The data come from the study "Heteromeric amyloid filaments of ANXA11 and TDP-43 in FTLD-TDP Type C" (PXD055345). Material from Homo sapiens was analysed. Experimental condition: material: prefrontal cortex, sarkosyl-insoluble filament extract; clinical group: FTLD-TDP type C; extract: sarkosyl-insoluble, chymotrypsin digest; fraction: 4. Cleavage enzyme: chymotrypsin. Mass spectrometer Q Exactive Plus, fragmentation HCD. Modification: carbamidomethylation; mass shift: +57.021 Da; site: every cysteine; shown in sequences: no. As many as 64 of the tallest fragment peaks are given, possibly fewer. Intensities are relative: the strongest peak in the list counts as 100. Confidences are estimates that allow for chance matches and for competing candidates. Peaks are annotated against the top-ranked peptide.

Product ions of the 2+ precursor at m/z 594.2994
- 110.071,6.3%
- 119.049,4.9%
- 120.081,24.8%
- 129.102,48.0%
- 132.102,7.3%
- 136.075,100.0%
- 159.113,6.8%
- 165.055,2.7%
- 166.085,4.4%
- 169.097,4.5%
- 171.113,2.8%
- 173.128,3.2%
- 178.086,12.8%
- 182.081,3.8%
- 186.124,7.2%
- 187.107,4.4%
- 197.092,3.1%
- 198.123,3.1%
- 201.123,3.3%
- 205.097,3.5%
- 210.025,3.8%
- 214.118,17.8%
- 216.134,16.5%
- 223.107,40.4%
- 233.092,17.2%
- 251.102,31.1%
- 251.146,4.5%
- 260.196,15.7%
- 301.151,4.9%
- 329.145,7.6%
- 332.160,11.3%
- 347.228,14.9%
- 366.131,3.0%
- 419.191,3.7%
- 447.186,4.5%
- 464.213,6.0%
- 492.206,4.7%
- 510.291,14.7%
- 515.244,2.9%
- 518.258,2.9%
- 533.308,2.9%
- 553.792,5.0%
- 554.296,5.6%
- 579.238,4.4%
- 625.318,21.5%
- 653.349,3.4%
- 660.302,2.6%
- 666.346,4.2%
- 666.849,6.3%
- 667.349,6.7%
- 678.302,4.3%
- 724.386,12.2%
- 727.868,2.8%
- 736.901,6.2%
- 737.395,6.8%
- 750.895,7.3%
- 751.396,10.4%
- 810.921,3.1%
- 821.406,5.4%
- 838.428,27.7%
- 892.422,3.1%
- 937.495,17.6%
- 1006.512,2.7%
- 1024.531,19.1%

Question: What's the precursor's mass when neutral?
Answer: A neutral mass of 1186.584 Da follows from (m/z − 1.00728) × 2.

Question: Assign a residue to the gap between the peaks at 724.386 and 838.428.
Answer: The spacing comes out at 114.042. That corresponds to asparagine (N), residue mass 114.043.

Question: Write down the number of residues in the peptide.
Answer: 10 residues.

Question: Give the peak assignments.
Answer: 132.10 -> y1+; 136.08 -> imm. Y; 159.11 -> internal SV-CO; 169.10 -> internal SV-H2O; 186.12 -> internal VN-CO; 187.11 -> internal SV; 198.12 -> internal SK-H2O; 214.12 -> internal VN; 216.13 -> internal SK; 223.11 -> a2+; 233.09 -> b2-H2O+; 251.10 -> b2+; 260.20 -> y2+; 301.15 -> internal SVN; 329.15 -> internal NVD; 332.16 -> b3-H2O+; 347.23 -> y3+; 366.13 -> internal DYS; 447.19 -> b4-NH3+; 464.21 -> b4+; 492.21 -> internal NVDY; 510.29 -> y4+; 625.32 -> y5+; 660.30 -> b6-H2O+; 678.30 -> b6+; 724.39 -> y6+; 821.41 -> y7-NH3+; 838.43 -> y7+; 937.50 -> y8+; 1006.51 -> y9-H2O+; 1024.53 -> y9+

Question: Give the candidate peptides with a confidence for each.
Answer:
  YSVNVDYSKL - 99%

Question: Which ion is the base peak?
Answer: Peak at m/z 136.075, assigned imm. Y: the immonium ion of tyrosine.